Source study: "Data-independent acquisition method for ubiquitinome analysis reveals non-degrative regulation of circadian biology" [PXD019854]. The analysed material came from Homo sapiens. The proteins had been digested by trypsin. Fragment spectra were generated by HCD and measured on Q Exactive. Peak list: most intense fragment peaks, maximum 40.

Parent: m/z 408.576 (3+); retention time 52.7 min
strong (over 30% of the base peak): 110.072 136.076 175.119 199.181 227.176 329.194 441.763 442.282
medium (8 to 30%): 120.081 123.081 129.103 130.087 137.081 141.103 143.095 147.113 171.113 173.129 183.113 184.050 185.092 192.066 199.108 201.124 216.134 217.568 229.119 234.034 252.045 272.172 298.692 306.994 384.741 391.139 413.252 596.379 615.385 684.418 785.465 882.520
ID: ILDPTK[+114.0429]LGPR, firm
PTMs: a diglycine remnant of ubiquitin on K6; Elemental formula: C54H94N16O16; Calculated mass: 1222.7034 Da; Share of listed intensity explained: 56%; Backbone bonds with an ion: 8 of 9; From protein: Inactive tyrosine-protein kinase 7 (PTK7, Q13308); Organism: Homo sapiens; Residues whose order the peaks leave open: none
Identified fragments:
int. LG 171.11
y1 175.12
int. PT 199.11
a2 199.18
int. LD-CO 201.12
b2 227.18
int. LD 229.12
y2 272.17
y3 329.19
int. K[+114.0429]LG 413.25
y7^2+ 441.76
y4 442.28
y5 684.42
y6 785.47
y7 882.52